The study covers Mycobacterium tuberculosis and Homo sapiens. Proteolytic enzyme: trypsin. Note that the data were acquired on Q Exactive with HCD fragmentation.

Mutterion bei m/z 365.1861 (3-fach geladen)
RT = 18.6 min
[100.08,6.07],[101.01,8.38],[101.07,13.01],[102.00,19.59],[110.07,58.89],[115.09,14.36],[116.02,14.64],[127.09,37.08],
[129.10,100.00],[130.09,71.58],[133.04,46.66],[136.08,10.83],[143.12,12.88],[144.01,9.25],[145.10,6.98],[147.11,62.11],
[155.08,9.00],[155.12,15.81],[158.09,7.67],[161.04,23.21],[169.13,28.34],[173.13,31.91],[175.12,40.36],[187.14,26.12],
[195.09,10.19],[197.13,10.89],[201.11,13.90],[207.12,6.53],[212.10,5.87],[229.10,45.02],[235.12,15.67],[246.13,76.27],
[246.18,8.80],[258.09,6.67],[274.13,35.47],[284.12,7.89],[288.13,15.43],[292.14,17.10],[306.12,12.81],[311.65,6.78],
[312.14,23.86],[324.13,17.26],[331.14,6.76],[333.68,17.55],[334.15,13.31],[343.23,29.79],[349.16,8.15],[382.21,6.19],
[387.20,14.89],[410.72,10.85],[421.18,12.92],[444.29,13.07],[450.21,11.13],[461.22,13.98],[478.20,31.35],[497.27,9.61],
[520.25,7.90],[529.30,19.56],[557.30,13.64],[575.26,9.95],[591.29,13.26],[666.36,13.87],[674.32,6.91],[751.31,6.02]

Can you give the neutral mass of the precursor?
Evaluating 3 × (m/z − 1.00728) gives 1092.536 Da.

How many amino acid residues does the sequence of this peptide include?
Number of residues: 10.

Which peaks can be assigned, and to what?
147.11,y1 +K
246.18,y2 +V
343.23,y3 +P
529.30,y5 +GE
666.36,y6 +H
333.68,y6^2
382.21,y7^2 +P
410.72,y8^2 +G
331.14,b3 +C[+57.0215]LG
311.65,b6^2 +PHG
751.31,b7 +E
129.10,y1-18
130.09,y1-17
274.13,b5-18^2
133.04,a1
246.13,a2
284.12,int(GEP)
292.14,int(GPH)
306.12,int(HGE-18)
324.13,int(HGE)
349.16,int(GPHG)
421.18,int(PHGE)
110.07,Imm-H

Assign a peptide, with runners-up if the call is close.
C[+57.0215]LGPHGEPVK (0.99)